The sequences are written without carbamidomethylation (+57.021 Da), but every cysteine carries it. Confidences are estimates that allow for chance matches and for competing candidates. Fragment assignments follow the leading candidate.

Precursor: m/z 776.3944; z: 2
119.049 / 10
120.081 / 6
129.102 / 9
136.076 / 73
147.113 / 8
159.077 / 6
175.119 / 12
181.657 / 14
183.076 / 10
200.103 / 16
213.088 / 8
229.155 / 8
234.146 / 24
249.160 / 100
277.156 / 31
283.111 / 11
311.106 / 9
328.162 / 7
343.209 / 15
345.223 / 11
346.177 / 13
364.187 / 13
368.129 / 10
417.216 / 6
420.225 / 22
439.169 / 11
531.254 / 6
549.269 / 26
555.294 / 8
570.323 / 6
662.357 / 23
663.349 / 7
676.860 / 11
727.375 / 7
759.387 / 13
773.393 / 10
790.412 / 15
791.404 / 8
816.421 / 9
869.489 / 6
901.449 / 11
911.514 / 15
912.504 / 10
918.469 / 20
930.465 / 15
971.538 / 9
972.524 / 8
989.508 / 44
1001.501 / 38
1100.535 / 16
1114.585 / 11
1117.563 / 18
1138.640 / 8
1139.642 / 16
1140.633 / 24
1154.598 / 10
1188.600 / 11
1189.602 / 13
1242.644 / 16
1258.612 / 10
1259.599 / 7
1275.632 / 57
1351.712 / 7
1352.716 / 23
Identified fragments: 147.113 is y1 | 234.146 is y2 | 420.225 is y3 | 549.269 is y4 | 662.357 is y5 | 790.412 is y6 | 918.469 is y7 | 989.508 is y8 | 1117.563 is y9 | 1188.600 is y10 | 1275.632 is y11 | 277.156 is b2 | 364.187 is b3 | 129.102 is y1-H2O | 531.254 is y4-H2O | 901.449 is y7-NH3 | 1100.535 is y9-NH3 | 1258.612 is y11-NH3 | 346.177 is b3-H2O | 417.216 is b4-H2O | 249.160 is a2 | 159.077 is internal SA | 200.103 is internal AQ | 328.162 is internal QAQ | 136.076 is imm. Y | 1189.602 is y10 13C
Peptide matches: {"YLSAQAQQIEWSK": 0.99}
Chemical formula: C70H106N18O22
Theoretical neutral mass: 1550.7729 Da
Precursor error: +0.9 ppm
Cleavages seen: 11 of 12
Source protein: 6-phosphogluconolactonase (pgl, P9WQP5)
Protein positions: 52-64
Protein's organism: Mycobacterium tuberculosis
Measured neutral mass: 1550.774 Da

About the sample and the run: Species sampled: Mycobacterium tuberculosis H37Rv. Proteins were proteolysed with trypsin. Acquired on Orbitrap Eclipse.